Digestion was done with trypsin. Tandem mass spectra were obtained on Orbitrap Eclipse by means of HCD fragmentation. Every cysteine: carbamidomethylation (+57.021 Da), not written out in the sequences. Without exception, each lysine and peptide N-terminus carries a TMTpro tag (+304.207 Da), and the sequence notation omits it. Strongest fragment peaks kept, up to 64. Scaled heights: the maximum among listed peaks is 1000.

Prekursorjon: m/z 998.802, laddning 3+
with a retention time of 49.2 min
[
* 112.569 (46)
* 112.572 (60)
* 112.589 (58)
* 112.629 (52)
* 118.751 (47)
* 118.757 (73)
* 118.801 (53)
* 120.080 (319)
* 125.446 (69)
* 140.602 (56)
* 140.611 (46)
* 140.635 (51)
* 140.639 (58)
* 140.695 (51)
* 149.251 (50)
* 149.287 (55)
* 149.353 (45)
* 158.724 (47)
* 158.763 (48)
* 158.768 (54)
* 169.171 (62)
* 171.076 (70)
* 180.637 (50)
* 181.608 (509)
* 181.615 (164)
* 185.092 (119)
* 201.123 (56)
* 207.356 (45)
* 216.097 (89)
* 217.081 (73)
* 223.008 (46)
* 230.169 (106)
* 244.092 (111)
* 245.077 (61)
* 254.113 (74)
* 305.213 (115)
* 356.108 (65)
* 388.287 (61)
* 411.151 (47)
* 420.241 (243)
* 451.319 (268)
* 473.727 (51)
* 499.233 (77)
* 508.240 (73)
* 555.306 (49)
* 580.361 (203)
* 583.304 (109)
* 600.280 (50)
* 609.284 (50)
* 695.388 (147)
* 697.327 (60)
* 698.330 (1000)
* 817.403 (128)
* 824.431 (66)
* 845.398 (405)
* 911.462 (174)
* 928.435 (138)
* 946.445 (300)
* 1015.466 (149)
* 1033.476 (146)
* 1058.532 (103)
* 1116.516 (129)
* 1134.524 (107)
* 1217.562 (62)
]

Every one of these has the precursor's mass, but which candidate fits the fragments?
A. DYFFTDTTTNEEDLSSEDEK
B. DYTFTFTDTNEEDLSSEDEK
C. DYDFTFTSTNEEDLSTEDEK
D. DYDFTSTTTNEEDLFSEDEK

Answer: D

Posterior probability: 0.99
Assignments:
120.080,F immonium
216.097,int(TN)
217.081,int(SE)
244.092,int(NE)
245.077,int(ED)
305.213,intact tag
420.241,b1
451.319,y1
555.306,a2
580.361,y2
583.304,b2
695.388,y3
698.330,b3
817.403,a4
824.431,y4
845.398,b4
911.462,y5
928.435,b5-H2O
946.445,b5
1015.466,b6-H2O
1033.476,b6
1058.532,y6
1116.516,b7-H2O
1134.524,b7
1217.562,b8-H2O